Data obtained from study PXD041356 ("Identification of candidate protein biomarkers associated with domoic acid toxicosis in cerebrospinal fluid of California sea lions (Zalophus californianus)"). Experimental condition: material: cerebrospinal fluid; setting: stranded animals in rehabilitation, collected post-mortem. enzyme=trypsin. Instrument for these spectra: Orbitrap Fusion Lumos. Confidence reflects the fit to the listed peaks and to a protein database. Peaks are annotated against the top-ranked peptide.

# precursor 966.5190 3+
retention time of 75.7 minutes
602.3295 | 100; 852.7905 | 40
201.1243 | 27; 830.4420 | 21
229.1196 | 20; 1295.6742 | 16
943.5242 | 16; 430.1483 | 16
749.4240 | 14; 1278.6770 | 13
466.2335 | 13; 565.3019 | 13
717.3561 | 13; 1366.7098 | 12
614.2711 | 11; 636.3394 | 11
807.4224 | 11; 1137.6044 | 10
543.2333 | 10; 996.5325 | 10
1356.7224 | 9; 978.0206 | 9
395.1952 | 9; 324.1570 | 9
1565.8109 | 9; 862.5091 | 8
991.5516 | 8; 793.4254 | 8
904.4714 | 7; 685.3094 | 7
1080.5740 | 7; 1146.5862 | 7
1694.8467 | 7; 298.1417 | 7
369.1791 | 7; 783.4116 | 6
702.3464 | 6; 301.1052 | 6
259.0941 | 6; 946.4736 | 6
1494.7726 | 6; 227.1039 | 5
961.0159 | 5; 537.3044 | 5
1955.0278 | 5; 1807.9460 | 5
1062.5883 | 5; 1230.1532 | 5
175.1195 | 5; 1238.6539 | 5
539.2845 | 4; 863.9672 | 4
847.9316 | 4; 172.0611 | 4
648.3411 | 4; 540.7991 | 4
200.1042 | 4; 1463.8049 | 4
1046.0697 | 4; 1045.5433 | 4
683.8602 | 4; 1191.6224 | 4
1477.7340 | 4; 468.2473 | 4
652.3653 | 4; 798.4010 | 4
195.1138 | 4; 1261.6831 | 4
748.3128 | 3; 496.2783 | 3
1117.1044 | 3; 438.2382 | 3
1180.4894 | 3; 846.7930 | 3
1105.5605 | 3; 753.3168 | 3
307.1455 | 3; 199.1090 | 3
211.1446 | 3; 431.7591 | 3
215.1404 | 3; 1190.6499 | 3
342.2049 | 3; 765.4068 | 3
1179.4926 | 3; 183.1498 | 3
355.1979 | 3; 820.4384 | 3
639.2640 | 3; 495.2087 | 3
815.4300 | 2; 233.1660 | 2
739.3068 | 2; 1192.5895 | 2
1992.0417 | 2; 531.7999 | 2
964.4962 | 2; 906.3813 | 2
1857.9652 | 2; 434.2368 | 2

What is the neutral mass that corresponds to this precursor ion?
2896.535 Da, the result of (m/z minus 1.00728) times 3.

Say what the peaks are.
175.1195,y1
434.2368,y4
602.3295,y6
717.3561,y7
830.4420,y8
943.5242,y9
1080.5740,y10
540.7991,y10(2+)
1137.6044,y11
1238.6539,y12
1295.6742,y13
648.3411,y13(2+)
1366.7098,y14
683.8602,y14(2+)
1494.7726,y15
1565.8109,y16
783.4116,y16(2+)
1694.8467,y17
847.9316,y17(2+)
1807.9460,y18
904.4714,y18(2+)
961.0159,y19(2+)
1992.0417,y20
996.5325,y20(2+)
1046.0697,y21(2+)
1117.1044,y23(2+)
1230.1532,y25(2+)
1278.6770,y26(2+)
852.7905,y26(3+)
229.1196,b2
342.2049,b3
807.4224,b8
1955.0278,b20
978.0206,b20(2+)
1477.7340,y15-17
201.1243,a2
183.1498,internal-LP-28
195.1138,internal-PP
199.1090,internal-PE-28
200.1042,internal-AQ
211.1446,internal-LP
227.1039,internal-PE
298.1417,internal-PEA
324.1570,internal-PPE
369.1791,internal-PEAA
395.1952,internal-PPEA
466.2335,internal-PPEAA
468.2473,internal-PEAAV
539.2845,internal-PEAAVA
565.3019,internal-PPEAAV

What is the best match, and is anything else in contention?
DLLPPEAAVALLEAQAGTGHIIDPATSAR (confident, 99%)
Likely also present: LFDSDPITVMIPEDVSR [z=2] - y6 702.3464, y7 815.4300, y8 946.4736, y9 1045.5433, y10 1146.5862, y12 1356.7224